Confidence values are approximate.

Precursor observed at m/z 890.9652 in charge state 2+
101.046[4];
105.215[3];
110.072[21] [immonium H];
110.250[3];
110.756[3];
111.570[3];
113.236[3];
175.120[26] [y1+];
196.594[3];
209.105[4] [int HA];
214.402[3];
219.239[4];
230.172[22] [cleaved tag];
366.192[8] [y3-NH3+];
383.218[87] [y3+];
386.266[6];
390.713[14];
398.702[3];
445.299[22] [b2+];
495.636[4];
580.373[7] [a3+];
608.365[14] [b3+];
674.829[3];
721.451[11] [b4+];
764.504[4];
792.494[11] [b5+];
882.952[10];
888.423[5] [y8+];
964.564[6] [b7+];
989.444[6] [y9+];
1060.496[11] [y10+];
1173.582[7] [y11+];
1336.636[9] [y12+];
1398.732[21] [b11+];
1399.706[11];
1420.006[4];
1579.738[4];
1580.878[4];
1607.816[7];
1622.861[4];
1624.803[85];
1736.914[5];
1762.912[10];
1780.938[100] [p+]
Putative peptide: SK(+229.16)YLATASTMDHAR
Conf.: 0.99
Modified residues: a TMT 6/10/11-plex tag on K2; Calculated monoisotopic mass: 1779.9141 Da; Backbone bonds with an ion: 8 of 13; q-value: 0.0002; From protein: Myelin basic protein (Mbp, P04370); Residues: 144-157; Species: Mus musculus; Precursor neutral mass: 1779.916 Da; Stretches of unproven order: S1-K2, S8-D11, H12-A13

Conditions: Sample species: Mus musculus. Proteolysis: trypsin. Instrument = LTQ Orbitrap Velos. The software merged each recognised isotope cluster into one peak at charge 1.